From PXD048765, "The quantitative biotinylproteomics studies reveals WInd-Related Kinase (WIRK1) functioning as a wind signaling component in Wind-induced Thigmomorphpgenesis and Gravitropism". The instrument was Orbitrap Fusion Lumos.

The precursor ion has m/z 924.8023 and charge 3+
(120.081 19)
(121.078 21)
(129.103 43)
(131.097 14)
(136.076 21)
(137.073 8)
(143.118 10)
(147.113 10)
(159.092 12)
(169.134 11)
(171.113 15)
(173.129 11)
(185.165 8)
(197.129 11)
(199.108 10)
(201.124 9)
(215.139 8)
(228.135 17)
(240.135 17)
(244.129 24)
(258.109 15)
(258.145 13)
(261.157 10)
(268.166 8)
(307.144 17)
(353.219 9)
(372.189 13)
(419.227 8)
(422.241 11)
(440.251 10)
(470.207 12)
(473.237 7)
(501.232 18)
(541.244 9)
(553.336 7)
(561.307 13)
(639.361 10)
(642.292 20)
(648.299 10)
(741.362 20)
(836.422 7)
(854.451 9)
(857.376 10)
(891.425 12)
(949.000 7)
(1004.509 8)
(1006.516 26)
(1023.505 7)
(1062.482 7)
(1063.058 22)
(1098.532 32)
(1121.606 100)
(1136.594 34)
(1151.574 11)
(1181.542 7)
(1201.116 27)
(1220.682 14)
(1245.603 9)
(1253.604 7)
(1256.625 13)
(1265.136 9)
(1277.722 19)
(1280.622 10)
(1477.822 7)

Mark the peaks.
120.081 -> F immonium, 129.103 -> y1-H2O, 136.076 -> Y immonium, 143.118 -> int VA-CO, 147.113 -> y1, 169.134 -> int VP-CO, 171.113 -> int VA, 173.129 -> int VT-CO, 197.129 -> int VP, 201.124 -> int VT, 228.135 -> int VQ, 240.135 -> int EK-H2O, 244.129 -> b3, 258.109 -> int QE, 258.145 -> int EK, 261.157 -> int FI, 268.166 -> int PVA, 307.144 -> y2, 372.189 -> b4, 470.207 -> y3, 473.237 -> a5, 501.232 -> b5, 541.244 -> y4, 561.307 -> y10²⁺, 642.292 -> y5, 648.299 -> b6, 741.362 -> y6, 854.451 -> y7, 949.000 -> y17²⁺, 1006.516 -> y18²⁺, 1063.058 -> y19²⁺, 1121.606 -> y10, 1136.594 -> y20²⁺, 1201.116 -> y21²⁺, 1220.682 -> y11, 1256.625 -> y22-NH3²⁺, 1265.136 -> y22²⁺, 1477.822 -> y13

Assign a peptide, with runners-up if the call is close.
1. SGVQEFIDNAYAEKVPVAIVTAYC(+57.02)K, 0.99

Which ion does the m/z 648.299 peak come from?
m/z 648.299 is labelled b6, which refers to the first 6 residues (SGVQEF), charge 1+.

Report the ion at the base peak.
m/z 1121.606 is due to y10, that is, the last 10 residues (PVAIVTAYCK), charge 1+.

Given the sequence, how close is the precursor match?
Since the calculated m/z is 924.8019, the error works out to +0.4 ppm.